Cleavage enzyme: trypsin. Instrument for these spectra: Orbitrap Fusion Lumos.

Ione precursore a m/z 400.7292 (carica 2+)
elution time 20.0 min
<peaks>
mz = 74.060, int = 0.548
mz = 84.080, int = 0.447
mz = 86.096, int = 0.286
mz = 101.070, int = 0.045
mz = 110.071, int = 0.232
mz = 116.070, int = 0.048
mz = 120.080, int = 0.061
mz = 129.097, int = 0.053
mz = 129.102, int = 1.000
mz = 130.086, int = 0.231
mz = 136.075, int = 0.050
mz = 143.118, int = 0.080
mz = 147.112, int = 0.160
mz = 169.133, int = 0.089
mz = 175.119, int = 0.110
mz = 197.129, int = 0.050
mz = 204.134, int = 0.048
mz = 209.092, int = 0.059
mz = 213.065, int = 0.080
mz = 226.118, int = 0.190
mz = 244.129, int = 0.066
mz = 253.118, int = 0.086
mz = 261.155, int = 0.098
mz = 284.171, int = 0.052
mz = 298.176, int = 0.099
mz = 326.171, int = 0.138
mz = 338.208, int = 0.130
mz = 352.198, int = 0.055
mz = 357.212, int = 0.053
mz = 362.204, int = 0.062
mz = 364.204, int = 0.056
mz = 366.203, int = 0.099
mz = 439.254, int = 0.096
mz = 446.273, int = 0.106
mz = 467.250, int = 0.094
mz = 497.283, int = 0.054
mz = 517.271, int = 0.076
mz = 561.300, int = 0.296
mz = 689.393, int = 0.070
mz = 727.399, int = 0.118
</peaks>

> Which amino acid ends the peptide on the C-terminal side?
Lysine (K)

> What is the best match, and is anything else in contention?
(+26)-AVELTNK - fairly high, 90%

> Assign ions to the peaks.
T immonium 74.060, K-NH3 immonium 84.080, L/I immonium 86.096, y1-H2O 129.102, y1-NH3 130.086, y1 147.112, a2 169.133, b2 197.129, y2-NH3 244.129, y2 261.155, a3 298.176, b3 326.171, y6++ 352.198, y3 362.204, b4 439.254

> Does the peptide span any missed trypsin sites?
No site was missed.

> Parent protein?
RlmI/RlmK family 23S rRNA methyltransferase (CTM50_03280, A0A2D3NBR7), residues 264 to 270 (shared; other genes: 3).

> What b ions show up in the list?
b2, b3 and b4.